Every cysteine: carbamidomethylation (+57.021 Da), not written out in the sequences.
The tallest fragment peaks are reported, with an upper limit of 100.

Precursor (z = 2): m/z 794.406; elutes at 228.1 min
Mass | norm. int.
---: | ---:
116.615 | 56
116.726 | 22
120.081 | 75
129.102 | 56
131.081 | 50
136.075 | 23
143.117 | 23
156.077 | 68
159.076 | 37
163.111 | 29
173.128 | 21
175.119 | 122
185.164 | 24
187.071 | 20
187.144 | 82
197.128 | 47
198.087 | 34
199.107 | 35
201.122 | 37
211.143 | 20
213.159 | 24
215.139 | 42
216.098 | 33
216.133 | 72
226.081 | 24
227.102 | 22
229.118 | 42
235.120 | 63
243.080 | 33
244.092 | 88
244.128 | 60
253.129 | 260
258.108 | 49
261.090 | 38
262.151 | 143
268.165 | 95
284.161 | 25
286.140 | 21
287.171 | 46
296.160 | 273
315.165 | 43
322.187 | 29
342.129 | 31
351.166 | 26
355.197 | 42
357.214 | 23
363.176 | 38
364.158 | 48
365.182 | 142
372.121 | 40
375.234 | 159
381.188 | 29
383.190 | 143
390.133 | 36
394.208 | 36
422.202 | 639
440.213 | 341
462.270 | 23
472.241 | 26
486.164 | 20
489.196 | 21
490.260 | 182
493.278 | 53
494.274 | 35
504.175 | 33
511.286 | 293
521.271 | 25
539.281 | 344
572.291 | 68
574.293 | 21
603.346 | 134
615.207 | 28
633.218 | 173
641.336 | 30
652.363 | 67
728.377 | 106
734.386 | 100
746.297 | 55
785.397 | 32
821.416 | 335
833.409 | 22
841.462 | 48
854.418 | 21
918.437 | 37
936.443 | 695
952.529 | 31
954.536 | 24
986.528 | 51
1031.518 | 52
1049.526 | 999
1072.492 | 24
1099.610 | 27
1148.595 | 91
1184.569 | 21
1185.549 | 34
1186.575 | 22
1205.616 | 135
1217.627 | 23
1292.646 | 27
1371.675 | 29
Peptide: (pyro)-QLASGVIDSMLDLSR
Confidence in the match: 99%
PTMs: cyclisation to pyroglutamate on the N-terminus
Elemental formula: C67H114N18O24S
Intensity explained: 70%
Bonds covered: 12 of 14
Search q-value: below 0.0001
Neutral mass: 1586.797 Da
Identified fragments: 131.081: internal AS-28 | 159.076: internal AS | 173.128: internal LS-28 | 175.119: y1 | 185.164: internal VI-28 | 197.128: a2 | 198.087: internal ASG-18 | 201.122: internal LS | 213.159: internal VI | 216.098: internal ASG | 229.118: internal ID | 244.128: internal SGV | 262.151: y2 | 268.165: a3 | 296.160: b3 | 315.165: internal ASGV | 355.197: a4 | 357.214: internal SGVI | 365.182: b4-18 | 375.234: y3 | 383.190: b4 | 422.202: b5-18 | 440.213: b5 | 490.260: y4 | 511.286: a6 | 521.271: b6-18 | 539.281: b6 | 603.346: y5 | 652.363: b7 | 734.386: y6 | 785.397: precursor-18^2+ | 821.416: y7 | 854.418: b9 | 918.437: y8-18 | 936.443: y8 | 1031.518: y9-18 | 1049.526: y9 | 1148.595: y10 | 1205.616: y11 | 1292.646: y12

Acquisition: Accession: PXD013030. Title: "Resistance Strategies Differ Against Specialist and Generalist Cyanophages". The sample: organism: Synechococcus; treatment: uninfected. Protease used: trypsin. Tandem mass spectra were obtained on Q Exactive by means of HCD fragmentation.